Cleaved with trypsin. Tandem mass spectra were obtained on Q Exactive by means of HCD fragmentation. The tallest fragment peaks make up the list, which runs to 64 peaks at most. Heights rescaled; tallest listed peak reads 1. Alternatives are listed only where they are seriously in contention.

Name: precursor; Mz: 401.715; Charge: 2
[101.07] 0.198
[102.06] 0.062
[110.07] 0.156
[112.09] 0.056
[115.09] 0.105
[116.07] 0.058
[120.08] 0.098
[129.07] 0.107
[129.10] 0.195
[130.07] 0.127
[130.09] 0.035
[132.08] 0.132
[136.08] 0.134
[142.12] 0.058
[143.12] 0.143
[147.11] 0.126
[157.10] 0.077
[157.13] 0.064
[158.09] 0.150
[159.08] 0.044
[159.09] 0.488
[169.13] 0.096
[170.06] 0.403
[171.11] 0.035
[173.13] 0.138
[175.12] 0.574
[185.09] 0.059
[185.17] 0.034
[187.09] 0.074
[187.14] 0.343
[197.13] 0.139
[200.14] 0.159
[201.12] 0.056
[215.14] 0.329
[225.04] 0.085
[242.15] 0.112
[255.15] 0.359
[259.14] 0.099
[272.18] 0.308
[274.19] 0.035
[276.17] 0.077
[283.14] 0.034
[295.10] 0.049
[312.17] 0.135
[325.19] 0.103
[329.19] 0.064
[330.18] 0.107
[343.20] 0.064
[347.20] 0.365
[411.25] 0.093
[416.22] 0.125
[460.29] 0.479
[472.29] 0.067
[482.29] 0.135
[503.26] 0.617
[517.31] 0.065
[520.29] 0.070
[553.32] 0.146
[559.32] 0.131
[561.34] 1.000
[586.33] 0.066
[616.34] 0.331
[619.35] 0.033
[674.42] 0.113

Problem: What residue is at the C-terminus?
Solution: Arginine (R)

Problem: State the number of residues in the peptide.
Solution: It has 7 residues.

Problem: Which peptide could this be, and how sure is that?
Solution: WLSSGPR (confidence 0.99)

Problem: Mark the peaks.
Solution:
m/z 175.12: y1
m/z 329.19: y3
m/z 416.22: y4
m/z 503.26: y5
m/z 616.34: y6
m/z 158.09: y1-NH3
m/z 255.15: y2-NH3
m/z 112.09: imm(R-NH3)
m/z 159.09: imm(W)

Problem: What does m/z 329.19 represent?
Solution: m/z 329.19 is identified as y3, representing the last 3 residues (GPR), charge 1+.

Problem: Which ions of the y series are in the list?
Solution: y1, y3, y4, y5 and y6.

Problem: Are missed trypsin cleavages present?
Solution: None were missed.